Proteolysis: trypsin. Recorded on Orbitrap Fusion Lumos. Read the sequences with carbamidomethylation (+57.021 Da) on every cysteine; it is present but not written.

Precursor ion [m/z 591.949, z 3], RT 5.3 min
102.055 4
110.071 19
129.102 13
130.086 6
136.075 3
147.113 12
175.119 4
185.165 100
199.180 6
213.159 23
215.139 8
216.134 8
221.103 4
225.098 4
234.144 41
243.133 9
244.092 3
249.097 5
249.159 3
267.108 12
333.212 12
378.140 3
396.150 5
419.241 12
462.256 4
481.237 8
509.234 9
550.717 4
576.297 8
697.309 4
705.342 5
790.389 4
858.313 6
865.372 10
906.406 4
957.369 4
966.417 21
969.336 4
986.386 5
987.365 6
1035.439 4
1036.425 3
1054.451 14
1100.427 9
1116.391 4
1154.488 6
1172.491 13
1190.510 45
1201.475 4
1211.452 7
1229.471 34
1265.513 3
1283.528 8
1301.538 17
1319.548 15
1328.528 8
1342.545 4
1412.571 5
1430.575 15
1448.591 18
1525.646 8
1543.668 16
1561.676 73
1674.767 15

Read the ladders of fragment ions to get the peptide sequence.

The precursor at m/z 591.949, charge 3+, has a neutral mass of 1772.825 Da.

y series read C-terminus first; origin at water plus a proton (19.018):
y1 147.113: +128.095 = K
y2 234.144: +87.031 = S
y3 333.212: +99.068 = V
y4 462.256: +129.044 = E
y5 576.297: +114.041 = N
y6 705.342: +129.045 = E
y7 865.372: +160.030 = C(+57.02)
y8 966.417: +101.045 = T
y10 1190.510: +224.093 = a mass that would fit H + S
y11 1319.548: +129.038 = E
y12 1448.591: +129.043 = E
y13 1561.676: +113.085 = L/I
y14 1674.767: +113.091 = L/I
Between the last y ion and the whole peptide (MH+): 99.07 = V

Sequence with mass gaps: VLLEE<gap 224.093>TCENEVSK. Any L could be I.

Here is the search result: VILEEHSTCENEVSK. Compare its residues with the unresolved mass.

224.093: HS, 224.091 by calculation
Whole peptide: calculated 1772.825 Da, measured 1772.825.

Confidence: 0.99
Assignments: 102.055 -> Imm-E, 110.071 -> Imm-H, 129.102 -> y1-18, 130.086 -> y1-17, 147.113 -> y1, 185.165 -> a2, 213.159 -> b2, 215.139 -> int(LE-28), 216.134 -> y2-18, 225.098 -> int(HS), 234.144 -> y2, 243.133 -> int(LE), 244.092 -> int(EN), 249.097 -> int(EH-18), 267.108 -> int(EH), 333.212 -> y3, 378.140 -> int(EEH-18), 396.150 -> int(EEH), 462.256 -> y4, 509.234 -> int(LEEH), 576.297 -> y5, 705.342 -> y6, 865.372 -> y7, 966.417 -> y8, 1035.439 -> y9-18, 1036.425 -> y9-17, 1172.491 -> y10-18, 1190.510 -> y10, 1301.538 -> y11-18, 1319.548 -> y11, 1430.575 -> y12-18, 1448.591 -> y12, 1543.668 -> y13-18, 1561.676 -> y13, 1674.767 -> y14